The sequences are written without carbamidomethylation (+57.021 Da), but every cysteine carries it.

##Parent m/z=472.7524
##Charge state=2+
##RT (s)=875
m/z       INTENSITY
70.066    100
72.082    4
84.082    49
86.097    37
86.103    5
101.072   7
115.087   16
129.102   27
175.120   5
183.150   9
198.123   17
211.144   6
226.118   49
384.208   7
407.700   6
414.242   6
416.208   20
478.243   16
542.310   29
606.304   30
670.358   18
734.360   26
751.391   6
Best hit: IPQQGM[Oxidation]VR
Certainty: high, 99%
Mods: oxidation on M6; Chemical formula: C39H69N13O12S; Monoisotopic mass: 943.4909 Da; Mass error: -0.7 ppm; Neutral mass: 943.490 Da; Residues whose order the peaks leave open: G5-V7
Fragment matches: 70.066 is P immonium; 72.082 is V immonium; 86.097 is L/I immonium; 101.072 is Q immonium; 175.120 is y1; 183.150 is a2; 198.123 is internal PQ-28; 211.144 is b2; 226.118 is internal PQ; 384.208 is y7-64(2+); 407.700 is y7-17(2+); 414.242 is y4-64; 416.208 is y7(2+); 478.243 is y4; 606.304 is y5; 670.358 is y6-64; 734.360 is y6

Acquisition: Cleavage enzyme: trypsin. Precursor fragmentation: HCD.